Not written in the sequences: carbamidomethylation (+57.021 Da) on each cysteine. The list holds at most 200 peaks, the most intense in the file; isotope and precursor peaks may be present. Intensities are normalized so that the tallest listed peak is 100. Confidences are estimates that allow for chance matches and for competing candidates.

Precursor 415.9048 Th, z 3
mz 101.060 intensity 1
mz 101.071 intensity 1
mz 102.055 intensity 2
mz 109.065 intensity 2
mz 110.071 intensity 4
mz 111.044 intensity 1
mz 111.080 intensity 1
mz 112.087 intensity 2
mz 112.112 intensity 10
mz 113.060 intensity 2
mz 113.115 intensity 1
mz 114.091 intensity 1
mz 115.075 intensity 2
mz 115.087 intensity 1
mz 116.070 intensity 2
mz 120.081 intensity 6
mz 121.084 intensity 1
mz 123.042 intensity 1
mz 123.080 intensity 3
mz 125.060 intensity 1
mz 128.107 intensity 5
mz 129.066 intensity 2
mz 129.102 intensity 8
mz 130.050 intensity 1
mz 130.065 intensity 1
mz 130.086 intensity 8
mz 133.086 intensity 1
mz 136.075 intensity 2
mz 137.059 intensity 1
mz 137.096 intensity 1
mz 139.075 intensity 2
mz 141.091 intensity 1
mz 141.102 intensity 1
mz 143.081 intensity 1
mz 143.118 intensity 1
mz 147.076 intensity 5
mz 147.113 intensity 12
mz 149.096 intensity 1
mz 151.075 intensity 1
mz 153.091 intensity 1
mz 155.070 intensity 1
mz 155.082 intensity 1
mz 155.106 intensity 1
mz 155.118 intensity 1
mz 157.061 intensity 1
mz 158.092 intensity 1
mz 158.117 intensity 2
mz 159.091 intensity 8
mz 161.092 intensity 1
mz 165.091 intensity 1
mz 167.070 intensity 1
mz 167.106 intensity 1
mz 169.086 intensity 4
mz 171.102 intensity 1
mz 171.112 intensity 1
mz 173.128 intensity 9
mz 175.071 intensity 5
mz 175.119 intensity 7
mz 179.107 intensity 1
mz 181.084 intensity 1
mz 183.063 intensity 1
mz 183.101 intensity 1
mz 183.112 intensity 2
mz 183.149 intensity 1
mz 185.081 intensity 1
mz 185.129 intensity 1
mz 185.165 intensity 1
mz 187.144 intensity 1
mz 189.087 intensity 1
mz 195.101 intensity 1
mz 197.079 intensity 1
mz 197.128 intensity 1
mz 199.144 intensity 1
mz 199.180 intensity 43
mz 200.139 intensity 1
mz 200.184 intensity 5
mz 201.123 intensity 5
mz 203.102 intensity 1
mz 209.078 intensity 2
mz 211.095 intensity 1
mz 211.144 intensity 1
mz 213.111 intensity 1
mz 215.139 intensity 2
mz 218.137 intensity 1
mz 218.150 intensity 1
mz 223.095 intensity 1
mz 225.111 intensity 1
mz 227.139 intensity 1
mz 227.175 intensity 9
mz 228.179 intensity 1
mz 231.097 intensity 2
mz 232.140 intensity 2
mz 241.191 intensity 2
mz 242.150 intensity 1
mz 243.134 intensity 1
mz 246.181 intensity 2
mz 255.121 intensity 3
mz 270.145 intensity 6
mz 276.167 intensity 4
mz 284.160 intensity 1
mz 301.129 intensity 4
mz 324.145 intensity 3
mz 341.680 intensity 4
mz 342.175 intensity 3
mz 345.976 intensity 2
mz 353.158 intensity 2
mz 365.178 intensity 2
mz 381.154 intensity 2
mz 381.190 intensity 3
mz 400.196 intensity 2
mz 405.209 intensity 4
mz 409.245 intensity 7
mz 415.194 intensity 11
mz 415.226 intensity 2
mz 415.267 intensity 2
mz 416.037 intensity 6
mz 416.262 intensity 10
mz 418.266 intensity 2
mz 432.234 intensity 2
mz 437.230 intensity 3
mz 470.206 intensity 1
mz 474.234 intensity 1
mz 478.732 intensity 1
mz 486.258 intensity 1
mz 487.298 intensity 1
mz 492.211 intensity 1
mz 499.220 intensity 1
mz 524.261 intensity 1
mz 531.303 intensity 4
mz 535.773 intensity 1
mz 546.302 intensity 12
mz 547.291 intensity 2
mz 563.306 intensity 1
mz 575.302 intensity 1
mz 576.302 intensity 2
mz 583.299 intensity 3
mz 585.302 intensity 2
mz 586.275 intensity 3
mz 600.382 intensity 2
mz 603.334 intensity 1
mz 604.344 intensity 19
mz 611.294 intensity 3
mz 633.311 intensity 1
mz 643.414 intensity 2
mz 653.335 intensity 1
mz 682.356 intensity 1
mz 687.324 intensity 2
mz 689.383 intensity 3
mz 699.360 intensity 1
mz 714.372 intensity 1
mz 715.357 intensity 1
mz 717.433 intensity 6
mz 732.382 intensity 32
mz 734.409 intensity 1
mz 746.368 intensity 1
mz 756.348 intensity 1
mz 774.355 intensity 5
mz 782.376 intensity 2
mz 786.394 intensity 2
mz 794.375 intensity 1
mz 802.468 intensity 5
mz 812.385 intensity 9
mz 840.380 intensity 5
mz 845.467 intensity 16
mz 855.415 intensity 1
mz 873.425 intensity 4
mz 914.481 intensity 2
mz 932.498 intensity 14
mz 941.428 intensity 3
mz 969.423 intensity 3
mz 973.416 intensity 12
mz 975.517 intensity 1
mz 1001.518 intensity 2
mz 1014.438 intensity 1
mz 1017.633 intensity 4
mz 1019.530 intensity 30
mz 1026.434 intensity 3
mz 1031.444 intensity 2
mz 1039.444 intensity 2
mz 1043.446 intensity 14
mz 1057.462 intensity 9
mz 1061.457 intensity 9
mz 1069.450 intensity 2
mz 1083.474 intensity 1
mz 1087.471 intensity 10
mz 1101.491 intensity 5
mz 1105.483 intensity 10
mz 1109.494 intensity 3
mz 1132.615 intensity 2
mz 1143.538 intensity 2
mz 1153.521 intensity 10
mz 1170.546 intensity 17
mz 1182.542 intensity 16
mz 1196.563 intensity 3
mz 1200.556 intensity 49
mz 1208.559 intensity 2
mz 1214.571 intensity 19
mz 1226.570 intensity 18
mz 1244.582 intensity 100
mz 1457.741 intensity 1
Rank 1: IISSIWHYVK, near certain, 99%
Error: +0.7 ppm
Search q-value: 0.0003
Peak identities: 110.07 -> Imm-H; 129.10 -> y1-H2O; 130.09 -> y1-NH3; 136.08 -> Imm-Y; 147.11 -> y1; 159.09 -> Imm-W; 199.18 -> a2; 200.18 -> a2 iso1; 227.18 -> b2; 228.18 -> b2 iso1; 246.18 -> y2; 400.20 -> internal-HYV; 409.25 -> y3; 437.23 -> internal-IWH; 474.23 -> internal-SSIW; 524.26 -> internal-SIWH; 546.30 -> y4; 586.28 -> internal-WHYV; 715.36 -> y5-NH3; 732.38 -> y5; 845.47 -> y6; 914.48 -> y7-H2O; 932.50 -> y7; 1001.52 -> y8-H2O; 1019.53 -> y8; 1132.62 -> y9

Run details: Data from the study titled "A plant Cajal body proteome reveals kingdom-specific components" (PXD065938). Biological source: Nicotiana benthamiana. Sample details: material: leaf nuclear fractions and isolated Cajal bodies; extract: fluorescence-activated sorted nuclei and particles, crosslink reversed; method: label-free, Orbitrap Exploris 480, top20 HCD; pooled peak list. The sample was digested using trypsin. Note that fragments of known charge are reported as if singly charged.